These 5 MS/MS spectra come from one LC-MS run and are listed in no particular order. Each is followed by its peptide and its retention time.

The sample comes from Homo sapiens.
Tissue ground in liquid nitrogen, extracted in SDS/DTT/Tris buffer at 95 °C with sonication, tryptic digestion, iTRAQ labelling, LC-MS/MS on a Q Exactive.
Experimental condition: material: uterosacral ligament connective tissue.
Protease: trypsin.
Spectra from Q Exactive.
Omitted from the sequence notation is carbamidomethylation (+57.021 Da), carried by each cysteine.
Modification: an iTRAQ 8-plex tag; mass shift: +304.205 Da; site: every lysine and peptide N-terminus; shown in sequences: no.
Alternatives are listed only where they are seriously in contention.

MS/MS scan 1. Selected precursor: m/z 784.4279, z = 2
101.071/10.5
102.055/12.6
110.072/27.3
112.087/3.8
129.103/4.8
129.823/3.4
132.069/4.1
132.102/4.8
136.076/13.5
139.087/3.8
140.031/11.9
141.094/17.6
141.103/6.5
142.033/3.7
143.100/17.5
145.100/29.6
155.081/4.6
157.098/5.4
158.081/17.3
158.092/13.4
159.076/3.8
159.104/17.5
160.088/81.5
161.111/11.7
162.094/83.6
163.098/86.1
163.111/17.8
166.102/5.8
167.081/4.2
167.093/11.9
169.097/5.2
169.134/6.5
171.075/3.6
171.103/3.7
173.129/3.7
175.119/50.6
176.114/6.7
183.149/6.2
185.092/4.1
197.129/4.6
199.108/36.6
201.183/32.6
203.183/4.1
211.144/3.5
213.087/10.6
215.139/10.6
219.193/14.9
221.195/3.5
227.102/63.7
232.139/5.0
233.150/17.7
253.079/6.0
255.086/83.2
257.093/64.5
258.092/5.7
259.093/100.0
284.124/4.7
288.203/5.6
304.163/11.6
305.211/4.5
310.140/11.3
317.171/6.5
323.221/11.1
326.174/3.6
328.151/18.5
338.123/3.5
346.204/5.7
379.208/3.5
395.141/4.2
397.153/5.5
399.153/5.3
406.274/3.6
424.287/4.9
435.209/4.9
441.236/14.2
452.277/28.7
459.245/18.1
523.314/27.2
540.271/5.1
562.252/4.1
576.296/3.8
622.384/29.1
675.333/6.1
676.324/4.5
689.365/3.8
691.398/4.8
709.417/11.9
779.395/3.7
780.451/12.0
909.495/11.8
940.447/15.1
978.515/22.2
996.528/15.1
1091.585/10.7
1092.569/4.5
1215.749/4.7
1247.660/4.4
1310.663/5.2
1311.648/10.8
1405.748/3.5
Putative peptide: FAVSAESLPETL
Est. probability: 0.99
Competing matches: -
Labelled peaks:
| m/z | ion |
|---|---|
| 102.055 | immonium E |
| 132.102 | y1 |
| 215.139 | y2-H2O |
| 233.150 | y2 |
| 305.211 | cleaved tag |
| 424.287 | a1 |
| 441.236 | y4-H2O |
| 452.277 | b1 |
| 459.245 | y4 |
| 523.314 | b2 |
| 622.384 | b3 |
| 691.398 | b4-H2O |
| 709.417 | b4 |
| 780.451 | b5 |
| 909.495 | b6 |
| 978.515 | b7-H2O |
| 996.528 | b7 |
| 1091.585 | b8-H2O |
RT (min): 75.0

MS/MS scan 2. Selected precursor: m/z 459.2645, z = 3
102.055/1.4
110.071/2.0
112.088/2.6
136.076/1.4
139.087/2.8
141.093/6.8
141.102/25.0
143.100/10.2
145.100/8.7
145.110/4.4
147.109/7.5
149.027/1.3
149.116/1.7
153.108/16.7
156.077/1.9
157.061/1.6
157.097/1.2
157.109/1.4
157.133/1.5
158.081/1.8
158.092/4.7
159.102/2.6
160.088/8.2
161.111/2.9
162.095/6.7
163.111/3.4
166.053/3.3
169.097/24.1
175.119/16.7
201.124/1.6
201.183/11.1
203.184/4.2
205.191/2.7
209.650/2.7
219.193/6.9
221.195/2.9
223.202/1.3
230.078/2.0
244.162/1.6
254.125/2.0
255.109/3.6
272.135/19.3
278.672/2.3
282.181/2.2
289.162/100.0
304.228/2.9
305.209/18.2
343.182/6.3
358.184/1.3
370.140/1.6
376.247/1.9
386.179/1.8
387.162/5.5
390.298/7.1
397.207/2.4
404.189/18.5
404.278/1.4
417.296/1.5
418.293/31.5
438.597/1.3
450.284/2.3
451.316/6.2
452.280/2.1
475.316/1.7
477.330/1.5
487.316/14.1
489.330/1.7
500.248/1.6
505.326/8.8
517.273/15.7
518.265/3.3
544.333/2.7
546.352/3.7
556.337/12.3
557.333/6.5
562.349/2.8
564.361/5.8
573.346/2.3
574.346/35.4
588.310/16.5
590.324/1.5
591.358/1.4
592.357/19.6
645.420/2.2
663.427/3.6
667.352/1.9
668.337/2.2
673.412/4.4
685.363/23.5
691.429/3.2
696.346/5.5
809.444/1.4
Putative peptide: ISSVPAIN[+0.9840]NR
Est. probability: 0.99
Competing matches: -
Labelled peaks:
| m/z | ion |
|---|---|
| 112.088 | immonium R-NH3 |
| 141.102 | int. PA-CO |
| 157.109 | y1-H2O |
| 158.092 | y1-NH3 |
| 169.097 | int. PA |
| 175.119 | y1 |
| 230.078 | int. N[+0.9840]N |
| 272.135 | y2-NH3 |
| 282.181 | int. PAI |
| 289.162 | y2 |
| 343.182 | y6++ |
| 386.179 | y3-H2O |
| 387.162 | y3-NH3 |
| 390.298 | a1 |
| 397.207 | int. PAIN[+0.9840] |
| 404.189 | y3 |
| 418.293 | b1 |
| 477.330 | a2 |
| 487.316 | b2-H2O |
| 500.248 | y4-NH3 |
| 505.326 | b2 |
| 517.273 | y4 |
| 564.361 | a3 |
| 574.346 | b3-H2O |
| 588.310 | y5 |
| 592.357 | b3 |
| 668.337 | y6-NH3 |
| 673.412 | b4-H2O |
| 685.363 | y6 |
| 691.429 | b4 |
RT (min): 39.3

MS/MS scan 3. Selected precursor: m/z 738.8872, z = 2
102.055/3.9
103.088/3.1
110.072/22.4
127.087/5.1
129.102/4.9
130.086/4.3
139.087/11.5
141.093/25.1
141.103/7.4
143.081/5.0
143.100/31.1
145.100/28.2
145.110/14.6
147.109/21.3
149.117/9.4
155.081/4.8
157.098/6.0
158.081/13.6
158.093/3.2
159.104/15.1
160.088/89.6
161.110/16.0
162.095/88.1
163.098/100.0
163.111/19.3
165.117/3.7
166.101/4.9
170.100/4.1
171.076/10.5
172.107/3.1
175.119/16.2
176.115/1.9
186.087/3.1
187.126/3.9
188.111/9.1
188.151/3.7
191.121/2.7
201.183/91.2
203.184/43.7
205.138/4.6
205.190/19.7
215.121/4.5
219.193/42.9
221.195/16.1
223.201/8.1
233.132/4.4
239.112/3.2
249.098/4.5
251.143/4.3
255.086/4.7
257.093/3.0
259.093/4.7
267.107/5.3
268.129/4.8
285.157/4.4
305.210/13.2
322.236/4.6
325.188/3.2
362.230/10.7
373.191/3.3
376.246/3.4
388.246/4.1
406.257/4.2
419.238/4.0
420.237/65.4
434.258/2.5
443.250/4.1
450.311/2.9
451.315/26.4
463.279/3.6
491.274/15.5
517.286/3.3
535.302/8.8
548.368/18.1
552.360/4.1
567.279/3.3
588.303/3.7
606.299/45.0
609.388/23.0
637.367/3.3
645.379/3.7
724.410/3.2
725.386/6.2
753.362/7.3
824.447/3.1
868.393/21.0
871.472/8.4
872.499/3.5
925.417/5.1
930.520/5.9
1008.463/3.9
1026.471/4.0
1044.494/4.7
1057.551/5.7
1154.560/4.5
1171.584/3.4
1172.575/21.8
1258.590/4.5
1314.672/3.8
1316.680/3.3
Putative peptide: DADFN[+0.9840]GTK
Est. probability: 0.99
Competing matches: -
Labelled peaks:
| m/z | ion |
|---|---|
| 305.210 | cleaved tag |
| 420.237 | b1 |
| 451.315 | y1 |
| 463.279 | a2 |
| 491.274 | b2 |
| 552.360 | y2 |
| 606.299 | b3 |
| 609.388 | y3 |
| 724.410 | y4 |
| 753.362 | b4 |
| 868.393 | b5 |
| 871.472 | y5 |
| 925.417 | b6 |
| 1008.463 | b7-H2O |
| 1026.471 | b7 |
| 1057.551 | y7 |
RT (min): 28.2

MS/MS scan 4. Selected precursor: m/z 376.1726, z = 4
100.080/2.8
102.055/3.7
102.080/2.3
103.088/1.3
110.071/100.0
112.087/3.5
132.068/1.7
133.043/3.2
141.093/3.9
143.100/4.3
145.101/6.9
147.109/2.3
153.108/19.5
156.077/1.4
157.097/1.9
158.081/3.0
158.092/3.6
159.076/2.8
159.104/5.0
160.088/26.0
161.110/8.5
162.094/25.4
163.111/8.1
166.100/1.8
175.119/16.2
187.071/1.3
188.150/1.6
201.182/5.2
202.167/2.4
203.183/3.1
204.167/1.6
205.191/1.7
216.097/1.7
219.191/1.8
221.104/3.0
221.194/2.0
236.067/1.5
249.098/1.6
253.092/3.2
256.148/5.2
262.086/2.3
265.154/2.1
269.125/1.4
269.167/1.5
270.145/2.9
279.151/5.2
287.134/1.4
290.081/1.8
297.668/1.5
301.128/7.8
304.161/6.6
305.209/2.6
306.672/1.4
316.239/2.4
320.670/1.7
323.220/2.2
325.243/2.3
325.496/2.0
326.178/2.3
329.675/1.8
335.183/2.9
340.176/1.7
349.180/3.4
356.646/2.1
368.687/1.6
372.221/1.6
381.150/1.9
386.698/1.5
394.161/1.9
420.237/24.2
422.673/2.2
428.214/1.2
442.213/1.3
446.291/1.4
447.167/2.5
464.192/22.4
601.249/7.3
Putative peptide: DHTGGEHCER
Est. probability: 0.99
Competing matches: -
Labelled peaks:
| m/z | ion |
|---|---|
| 102.055 | immonium E |
| 110.071 | immonium H |
| 112.087 | immonium R-NH3 |
| 133.043 | immonium C(cam) |
| 158.092 | y1-NH3 |
| 159.076 | int. TG |
| 175.119 | y1 |
| 187.071 | int. GE |
| 216.097 | int. TGG |
| 262.086 | int. CE-CO |
| 270.145 | b2-H2O++ |
| 279.151 | b2++ |
| 287.134 | y2-NH3 |
| 290.081 | int. CE |
| 301.128 | y4++ |
| 304.161 | y2 |
| 320.670 | b3-H2O++ |
| 329.675 | b3++ |
| 349.180 | b4-H2O++ |
| 356.646 | y5-H2O++ |
| 381.150 | int. GGEH |
| 386.698 | b5++ |
| 394.161 | y6++ |
| 420.237 | b1 |
| 422.673 | y7++ |
| 442.213 | b6-H2O++ |
| 447.167 | y3-NH3 |
| 464.192 | y3 |
| 601.249 | y4 |
RT (min): 6.7

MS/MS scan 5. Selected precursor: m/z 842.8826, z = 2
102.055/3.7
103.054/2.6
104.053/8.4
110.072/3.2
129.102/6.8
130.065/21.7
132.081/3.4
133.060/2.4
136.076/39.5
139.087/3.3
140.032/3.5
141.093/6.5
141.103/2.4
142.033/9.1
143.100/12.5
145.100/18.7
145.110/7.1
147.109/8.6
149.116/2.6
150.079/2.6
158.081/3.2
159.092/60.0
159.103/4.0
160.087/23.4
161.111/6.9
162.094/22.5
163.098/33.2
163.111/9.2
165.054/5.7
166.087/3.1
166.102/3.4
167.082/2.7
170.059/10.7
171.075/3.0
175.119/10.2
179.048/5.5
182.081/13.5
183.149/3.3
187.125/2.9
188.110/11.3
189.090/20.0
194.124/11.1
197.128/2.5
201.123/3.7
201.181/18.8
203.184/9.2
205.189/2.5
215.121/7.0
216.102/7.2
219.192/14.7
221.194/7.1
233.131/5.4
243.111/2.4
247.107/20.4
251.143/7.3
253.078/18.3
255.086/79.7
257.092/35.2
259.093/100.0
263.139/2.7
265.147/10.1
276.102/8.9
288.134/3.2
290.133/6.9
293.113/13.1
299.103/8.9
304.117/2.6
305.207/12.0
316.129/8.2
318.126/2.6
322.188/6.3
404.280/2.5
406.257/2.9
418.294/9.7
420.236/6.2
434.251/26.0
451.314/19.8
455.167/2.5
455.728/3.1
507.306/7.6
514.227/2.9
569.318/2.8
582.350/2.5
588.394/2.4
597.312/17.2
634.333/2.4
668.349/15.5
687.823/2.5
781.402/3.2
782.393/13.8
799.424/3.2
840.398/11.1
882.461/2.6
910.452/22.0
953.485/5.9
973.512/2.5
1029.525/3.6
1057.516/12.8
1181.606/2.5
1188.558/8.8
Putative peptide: EYANQFMWEY
Est. probability: 0.99
Competing matches: -
Labelled peaks:
| m/z | ion |
|---|---|
| 102.055 | immonium E |
| 104.053 | immonium M |
| 136.076 | immonium Y |
| 159.092 | immonium W |
| 182.081 | y1 |
| 293.113 | y2-H2O |
| 305.207 | cleaved tag |
| 406.257 | a1 |
| 434.251 | b1 |
| 569.318 | a2 |
| 597.312 | b2 |
| 668.349 | b3 |
| 782.393 | b4 |
| 882.461 | a5 |
| 910.452 | b5 |
| 1029.525 | a6 |
| 1057.516 | b6 |
| 1188.558 | b7 |
RT (min): 77.3